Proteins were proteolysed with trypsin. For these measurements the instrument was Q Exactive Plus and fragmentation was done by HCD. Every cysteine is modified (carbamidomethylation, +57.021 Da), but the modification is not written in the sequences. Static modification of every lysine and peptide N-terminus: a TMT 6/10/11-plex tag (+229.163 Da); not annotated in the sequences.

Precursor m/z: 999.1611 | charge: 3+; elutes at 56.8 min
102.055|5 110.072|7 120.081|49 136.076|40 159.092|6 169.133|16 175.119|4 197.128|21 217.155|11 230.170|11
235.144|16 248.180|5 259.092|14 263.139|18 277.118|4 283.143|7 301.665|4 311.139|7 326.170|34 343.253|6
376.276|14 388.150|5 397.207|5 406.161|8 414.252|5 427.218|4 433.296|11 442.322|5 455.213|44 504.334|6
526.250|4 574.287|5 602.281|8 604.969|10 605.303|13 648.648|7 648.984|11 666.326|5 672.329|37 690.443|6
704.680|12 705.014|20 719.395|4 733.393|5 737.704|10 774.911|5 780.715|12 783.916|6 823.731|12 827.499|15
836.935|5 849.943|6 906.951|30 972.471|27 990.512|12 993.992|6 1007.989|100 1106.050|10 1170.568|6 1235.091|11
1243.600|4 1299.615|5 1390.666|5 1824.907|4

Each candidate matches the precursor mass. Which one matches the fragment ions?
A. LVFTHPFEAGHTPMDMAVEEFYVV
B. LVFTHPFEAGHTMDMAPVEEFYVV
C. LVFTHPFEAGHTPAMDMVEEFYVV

Best fit: B

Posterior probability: 99%
Peak identities:
1007.989 b16++
120.081 F immonium
455.213 int PVEE
136.076 Y immonium
326.170 int PVE
906.951 b14++
972.471 b15++
197.128 int PV
263.139 int YV
235.144 int YV-CO
169.133 int PV-CO
827.499 b5+
259.092 int EE
230.170 intact tag
217.155 y2+
1235.091 b20++
1106.050 b18++
406.161 int EEF
602.281 int PVEEF
311.139 int FY
110.072 H immonium
283.143 int FY-CO
783.916 b12++
1170.568 b19++
690.443 b4+
343.253 b1+
1299.615 b21-H2O++
442.322 b2+
414.252 b5++
397.207 int APVE
388.150 int EEF-H2O
733.393 b11++
774.911 b12-H2O++
102.055 E immonium
277.118 int FE